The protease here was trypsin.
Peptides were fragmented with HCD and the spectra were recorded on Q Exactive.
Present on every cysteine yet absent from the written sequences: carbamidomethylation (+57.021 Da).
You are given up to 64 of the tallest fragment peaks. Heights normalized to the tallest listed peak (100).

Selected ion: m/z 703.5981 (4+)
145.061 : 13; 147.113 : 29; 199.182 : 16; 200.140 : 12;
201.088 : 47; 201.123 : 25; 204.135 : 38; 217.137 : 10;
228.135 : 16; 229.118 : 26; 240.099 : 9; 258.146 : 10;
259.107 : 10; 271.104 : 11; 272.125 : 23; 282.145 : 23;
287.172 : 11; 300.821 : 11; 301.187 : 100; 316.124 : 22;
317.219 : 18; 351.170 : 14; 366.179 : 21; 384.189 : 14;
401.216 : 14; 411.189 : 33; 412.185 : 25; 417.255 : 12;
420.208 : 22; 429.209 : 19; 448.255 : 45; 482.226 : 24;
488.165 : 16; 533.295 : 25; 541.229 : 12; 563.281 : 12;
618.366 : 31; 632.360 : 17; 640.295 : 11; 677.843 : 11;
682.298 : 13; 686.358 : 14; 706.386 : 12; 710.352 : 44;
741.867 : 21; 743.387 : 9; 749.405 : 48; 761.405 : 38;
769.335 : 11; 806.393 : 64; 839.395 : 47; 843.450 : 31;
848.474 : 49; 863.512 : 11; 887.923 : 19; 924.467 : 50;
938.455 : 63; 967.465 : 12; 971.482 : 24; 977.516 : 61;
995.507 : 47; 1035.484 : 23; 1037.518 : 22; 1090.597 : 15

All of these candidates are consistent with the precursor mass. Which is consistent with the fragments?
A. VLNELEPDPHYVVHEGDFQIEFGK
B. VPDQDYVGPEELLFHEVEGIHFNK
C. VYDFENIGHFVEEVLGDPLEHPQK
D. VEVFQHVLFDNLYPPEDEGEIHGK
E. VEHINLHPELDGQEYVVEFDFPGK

Answer: E
The b and y ion matches total 2 for A, 2 for B, 2 for C, 3 for D and 17 for E.

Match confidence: firm, 99%
Peak assignments: {"147.11": "y1", "200.14": "int IN-CO", "201.12": "a2", "204.14": "y2", "228.14": "int IN", "229.12": "b2", "282.15": "y5 2+", "301.19": "y3", "366.18": "b3", "448.26": "y4", "563.28": "y5", "640.30": "int PELDGQ", "677.84": "b12 2+", "706.39": "b6", "710.35": "y6", "741.87": "b13 2+", "806.39": "b14 2+", "839.40": "y7", "843.45": "b7", "887.92": "b15 2+", "938.46": "y8"}